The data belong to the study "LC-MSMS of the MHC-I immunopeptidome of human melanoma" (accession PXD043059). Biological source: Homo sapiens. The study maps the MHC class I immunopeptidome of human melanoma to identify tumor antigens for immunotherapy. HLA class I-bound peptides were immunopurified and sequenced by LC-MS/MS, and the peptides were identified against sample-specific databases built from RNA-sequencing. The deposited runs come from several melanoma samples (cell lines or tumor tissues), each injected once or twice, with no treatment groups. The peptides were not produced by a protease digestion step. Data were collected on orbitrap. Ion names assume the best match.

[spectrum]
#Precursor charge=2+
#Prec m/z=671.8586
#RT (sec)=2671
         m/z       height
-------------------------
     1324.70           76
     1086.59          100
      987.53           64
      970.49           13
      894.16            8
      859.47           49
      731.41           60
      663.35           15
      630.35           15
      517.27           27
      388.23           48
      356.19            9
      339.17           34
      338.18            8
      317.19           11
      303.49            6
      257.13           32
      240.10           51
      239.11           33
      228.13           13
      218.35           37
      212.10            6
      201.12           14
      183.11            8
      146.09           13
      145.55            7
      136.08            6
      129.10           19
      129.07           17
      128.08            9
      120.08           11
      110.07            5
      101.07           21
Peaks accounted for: y3 (317.19); y4 (388.23); y5 (517.27); y6 (630.35); y7 (731.41); y8 (859.47); y9 (987.53); y10 (1086.59); b2 (257.13); b3 (356.19); y9-NH3 (970.49); b2-H2O (239.11); b2-NH3 (240.10); b3-H2O (338.18); b3-NH3 (339.17); a1 (101.07); QV internal (228.13)
Shortlist:
* QQVQQTLEARAA: secure, 99%
Modifications: none
Theoretical neutral mass: 1341.7001 Da
Explained intensity: 70%
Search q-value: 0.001
From protein: RNA-binding protein 42 (RBM42, Q9BTD8)
Species: Homo sapiens
Order taken from the database: R10-A12